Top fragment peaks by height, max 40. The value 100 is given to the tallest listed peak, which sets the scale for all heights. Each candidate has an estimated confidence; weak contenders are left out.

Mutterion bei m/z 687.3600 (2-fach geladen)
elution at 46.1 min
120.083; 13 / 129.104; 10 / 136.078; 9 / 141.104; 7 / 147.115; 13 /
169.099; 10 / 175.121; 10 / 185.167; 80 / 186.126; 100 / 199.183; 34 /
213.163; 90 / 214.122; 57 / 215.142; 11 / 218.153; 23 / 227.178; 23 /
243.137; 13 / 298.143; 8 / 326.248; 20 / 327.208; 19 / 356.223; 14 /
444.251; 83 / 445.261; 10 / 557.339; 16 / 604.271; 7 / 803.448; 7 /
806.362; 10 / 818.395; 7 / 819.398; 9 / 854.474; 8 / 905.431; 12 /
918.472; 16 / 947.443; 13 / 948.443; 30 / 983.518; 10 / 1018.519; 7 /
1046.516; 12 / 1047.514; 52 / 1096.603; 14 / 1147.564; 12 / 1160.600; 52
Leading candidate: NVLEDM[Oxidation]VLPEAK (confidence 0.99)
Elemental formula: C59H100N14O21S
Theoretical neutral mass: 1372.6908 Da
Precursor mass error: +10.6 ppm
Share of listed intensity explained: 54%
Bond coverage: 8 of 11
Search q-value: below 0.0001
Protein: CDP-glycerol:poly(Glycerophosphate) glycerophosphotransferase (C122C_1347, A0ABM9V7V1)
Protein positions: 869-880
Protein's organism: Leuconostoc gasicomitatum
Measured neutral mass: 1372.705 Da
Peak identities: a2 (186.126), y4 (444.251), b2 (214.122), y9 (1047.514), y10 (1160.600), y2 (218.153), b3 (327.208), y8 (918.472), y5 (557.339), y10-64 (1096.603), y1 (147.115), internal-LE (243.137), internal-LE-28 (215.142), y9-64 (983.518), y1-18 (129.104), internal-PEA (298.143), y8-64 (854.474), y7 (803.448)
Likely also present: VLIVEDEENLAK, 2+, precursor 686.38. Ions: b2 (213.163), b3 (326.248), y7 (818.395), y8 (947.443), y9 (1046.516)

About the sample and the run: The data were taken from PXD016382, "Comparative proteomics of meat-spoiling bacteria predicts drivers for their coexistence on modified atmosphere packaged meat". Conditions of this sample: material: bacterial cells; medium: meat simulation medium; time: exponential growth phase. The digesting enzyme was trypsin. The mass spectrometer used was Q Exactive HF-X, with HCD as the fragmentation method.